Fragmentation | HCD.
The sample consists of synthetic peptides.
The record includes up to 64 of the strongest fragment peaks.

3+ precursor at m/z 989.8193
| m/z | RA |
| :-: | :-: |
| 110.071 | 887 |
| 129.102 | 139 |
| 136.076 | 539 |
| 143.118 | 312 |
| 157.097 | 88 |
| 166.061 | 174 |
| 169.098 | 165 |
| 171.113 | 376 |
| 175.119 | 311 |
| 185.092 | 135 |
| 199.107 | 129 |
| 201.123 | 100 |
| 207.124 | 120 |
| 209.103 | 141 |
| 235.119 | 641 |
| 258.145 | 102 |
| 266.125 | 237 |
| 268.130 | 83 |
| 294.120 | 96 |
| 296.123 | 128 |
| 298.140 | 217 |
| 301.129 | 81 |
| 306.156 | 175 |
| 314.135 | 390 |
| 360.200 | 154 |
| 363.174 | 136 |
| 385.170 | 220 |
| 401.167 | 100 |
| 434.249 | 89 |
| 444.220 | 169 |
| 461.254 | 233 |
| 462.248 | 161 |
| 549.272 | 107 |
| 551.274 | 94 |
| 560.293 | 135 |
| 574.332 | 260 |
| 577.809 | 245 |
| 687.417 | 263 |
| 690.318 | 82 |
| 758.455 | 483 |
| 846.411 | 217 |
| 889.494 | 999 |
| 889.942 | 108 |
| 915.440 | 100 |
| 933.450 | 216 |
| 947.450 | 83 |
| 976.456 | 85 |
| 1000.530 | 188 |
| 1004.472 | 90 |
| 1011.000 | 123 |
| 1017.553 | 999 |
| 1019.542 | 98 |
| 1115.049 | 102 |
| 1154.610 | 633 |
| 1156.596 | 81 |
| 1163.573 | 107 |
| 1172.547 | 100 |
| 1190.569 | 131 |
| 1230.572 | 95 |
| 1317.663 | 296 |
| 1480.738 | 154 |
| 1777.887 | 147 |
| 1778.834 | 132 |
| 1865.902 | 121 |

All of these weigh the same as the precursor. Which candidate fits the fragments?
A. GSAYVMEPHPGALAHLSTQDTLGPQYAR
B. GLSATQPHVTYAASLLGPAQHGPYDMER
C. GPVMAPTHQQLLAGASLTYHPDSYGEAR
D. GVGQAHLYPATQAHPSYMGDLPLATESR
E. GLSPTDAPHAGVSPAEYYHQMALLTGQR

E, namely GLSPTDAPHAGVSPAEYYHQMALLTGQR. b and y ions that find a matching peak: 1 for A, 3 for B, 2 for C, 5 for D and 20 for E.

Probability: 99%
Marked peaks: imm H = 110.07, GV-CO internal = 129.10, imm Y = 136.08, a2 = 143.12, GV internal = 157.10, AP internal = 169.10, b2 = 171.11, y1 = 175.12, SP internal = 185.09, PT internal = 199.11, LS internal = 201.12, PH-CO internal = 207.12, HA internal = 209.10, PH internal = 235.12, b3 = 258.15, HQ internal = 266.13, PTD-H2O internal = 296.12, PAE internal = 298.14, YH internal = 301.13, APH internal = 306.16, PTD internal = 314.14, y3 = 360.20, PTDA internal = 385.17, SPTD internal = 401.17, y4-NH3 = 444.22, PHAGV internal = 462.25, y5 = 574.33, y10++ = 577.81, y6 = 687.42, y7 = 758.46, y8 = 889.49, b10 = 947.45, y9-NH3 = 1000.53, b11 = 1004.47, y18++ = 1011.00, y9 = 1017.55, y20++ = 1115.05, y10 = 1154.61, y21++ = 1163.57, b13 = 1190.57, y11 = 1317.66, y12 = 1480.74, y15 = 1777.89